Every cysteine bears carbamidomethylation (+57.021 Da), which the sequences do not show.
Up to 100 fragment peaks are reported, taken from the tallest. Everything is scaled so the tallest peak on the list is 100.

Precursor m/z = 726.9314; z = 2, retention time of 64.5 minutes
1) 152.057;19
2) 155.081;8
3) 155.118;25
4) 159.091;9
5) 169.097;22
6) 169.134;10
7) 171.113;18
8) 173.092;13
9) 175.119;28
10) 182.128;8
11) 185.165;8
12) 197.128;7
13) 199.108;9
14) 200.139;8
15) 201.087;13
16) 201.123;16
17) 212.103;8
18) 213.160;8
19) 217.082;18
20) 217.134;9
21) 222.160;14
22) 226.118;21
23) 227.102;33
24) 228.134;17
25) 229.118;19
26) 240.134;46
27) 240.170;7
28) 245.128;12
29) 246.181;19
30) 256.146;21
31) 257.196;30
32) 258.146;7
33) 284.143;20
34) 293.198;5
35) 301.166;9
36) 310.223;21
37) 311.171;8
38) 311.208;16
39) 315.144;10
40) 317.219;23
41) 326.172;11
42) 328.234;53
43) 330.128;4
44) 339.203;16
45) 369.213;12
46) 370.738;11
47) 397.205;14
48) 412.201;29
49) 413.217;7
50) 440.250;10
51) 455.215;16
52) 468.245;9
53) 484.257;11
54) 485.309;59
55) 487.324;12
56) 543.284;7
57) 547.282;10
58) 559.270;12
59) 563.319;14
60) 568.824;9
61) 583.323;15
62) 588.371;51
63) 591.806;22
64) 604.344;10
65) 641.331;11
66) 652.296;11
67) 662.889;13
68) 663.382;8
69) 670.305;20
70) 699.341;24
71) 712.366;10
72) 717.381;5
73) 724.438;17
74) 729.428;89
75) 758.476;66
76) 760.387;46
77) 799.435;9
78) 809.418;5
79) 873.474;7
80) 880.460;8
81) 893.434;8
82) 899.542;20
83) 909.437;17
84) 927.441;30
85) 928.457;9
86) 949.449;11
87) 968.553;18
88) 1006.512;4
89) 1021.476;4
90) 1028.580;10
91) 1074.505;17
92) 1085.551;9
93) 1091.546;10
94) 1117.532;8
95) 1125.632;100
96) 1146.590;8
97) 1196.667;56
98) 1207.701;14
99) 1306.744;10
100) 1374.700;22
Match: KKAPEGLPFPAAVK
Conf.: 99%
Other contenders: none
PTMs: none | Elemental formula: C69H113N17O17 | Mass error: -1.2 ppm | Cleavages seen: 10 of 13 | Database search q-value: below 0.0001 | Taxon: Ruegeria pomeroyi | Neutral mass: 1451.848 Da | Residues the ladder does not order: G6-L7, P8-F9, P10-A11
Fragment annotation:
  240.13 int PAA
  240.17 b2-NH3
  246.18 y2
  257.20 b2
  310.22 b3-H2O
  311.21 b3-NH3
  317.22 y3
  328.23 b3
  339.20 int PAAV
  413.22 int PFPA
  484.26 int PFPAA
  485.31 y5
  563.32 y11^2
  568.82 b11^2
  583.32 int PFPAAV
  604.34 b12^2
  641.33 int PEGLPF
  662.89 y13^2
  724.44 b7
  729.43 y7
  899.54 y9
  968.55 b9
  1028.58 y10
  1125.63 y11
  1196.67 y12
  1207.70 b12
  1306.74 b13

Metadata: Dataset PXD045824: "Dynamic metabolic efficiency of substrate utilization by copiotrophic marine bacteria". Species in the dataset: Alteromonas macleodii and Ruegeria pomeroyi DSS-3. Experimental condition: strain: DSS-3; material: cells; medium: glucose + acetate. For digestion, trypsin was used. Measurements were performed with Orbitrap Fusion as the instrument.